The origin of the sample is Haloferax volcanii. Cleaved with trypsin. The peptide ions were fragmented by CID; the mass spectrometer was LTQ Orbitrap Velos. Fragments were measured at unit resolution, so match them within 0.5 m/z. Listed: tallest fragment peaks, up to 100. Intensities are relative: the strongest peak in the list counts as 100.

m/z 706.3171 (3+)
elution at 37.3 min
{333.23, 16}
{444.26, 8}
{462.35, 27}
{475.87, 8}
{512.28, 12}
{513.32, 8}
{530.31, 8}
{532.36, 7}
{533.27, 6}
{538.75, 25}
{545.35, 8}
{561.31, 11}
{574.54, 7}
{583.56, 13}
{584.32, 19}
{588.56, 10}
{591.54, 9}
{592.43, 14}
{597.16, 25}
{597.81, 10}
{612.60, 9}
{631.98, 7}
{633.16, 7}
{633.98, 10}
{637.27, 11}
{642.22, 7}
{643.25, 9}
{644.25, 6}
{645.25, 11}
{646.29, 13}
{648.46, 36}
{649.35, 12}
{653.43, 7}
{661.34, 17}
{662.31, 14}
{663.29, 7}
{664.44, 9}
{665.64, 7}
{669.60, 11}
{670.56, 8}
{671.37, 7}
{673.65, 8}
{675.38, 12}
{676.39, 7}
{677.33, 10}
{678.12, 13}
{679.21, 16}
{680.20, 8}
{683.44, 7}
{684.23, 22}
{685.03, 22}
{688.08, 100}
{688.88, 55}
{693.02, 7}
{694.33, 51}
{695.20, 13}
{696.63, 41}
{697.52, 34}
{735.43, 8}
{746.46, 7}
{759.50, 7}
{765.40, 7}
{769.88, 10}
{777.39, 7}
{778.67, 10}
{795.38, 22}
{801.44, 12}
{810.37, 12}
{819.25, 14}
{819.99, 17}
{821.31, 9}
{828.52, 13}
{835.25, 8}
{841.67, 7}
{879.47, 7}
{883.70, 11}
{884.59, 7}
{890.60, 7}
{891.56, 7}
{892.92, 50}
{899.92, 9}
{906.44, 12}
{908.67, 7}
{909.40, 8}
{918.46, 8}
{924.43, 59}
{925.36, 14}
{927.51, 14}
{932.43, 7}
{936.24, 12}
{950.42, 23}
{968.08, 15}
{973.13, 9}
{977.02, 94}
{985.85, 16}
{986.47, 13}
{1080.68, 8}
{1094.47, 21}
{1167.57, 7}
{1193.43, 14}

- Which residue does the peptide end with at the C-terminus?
  K = lysine.

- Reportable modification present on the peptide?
  Yes, report oxidation on M6 and oxidation on M14.

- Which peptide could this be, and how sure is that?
  ATQSQM[+15.9949]SAESGVEM[+15.9949]SVESVK
Match confidence: 0.99

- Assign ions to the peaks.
  * 977.02 = b19-H2O^2
* 924.43 = y8
* 892.92 = b17^2
* 648.46 = y6
* 462.35 = y4
* 538.75 = b11-H2O^2
* 950.42 = b9
* 795.38 = y7
* 1094.47 = b11
* 584.32 = y11^2
* 333.23 = y3
* 985.85 = b19^2
* 927.51 = b18-H2O^2
* 925.36 = y8 13C
* 828.52 = b16^2
* 646.29 = b6-NH3
* 649.35 = y6 13C
* 512.28 = y9^2
* 906.44 = y8-H2O
* 801.44 = y15^2
* 645.25 = b6-H2O
* 561.31 = y5
* 769.88 = b15-H2O^2
* 821.31 = b8
* 973.13 = y18^2
* 444.26 = y4-H2O
* 735.43 = b14^2
* 932.43 = b9-H2O
* 1167.57 = y11
* 777.39 = y7-H2O

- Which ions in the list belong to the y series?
  y3, y4, y5, y6, y7, y8, y9, y11, y15 and y18.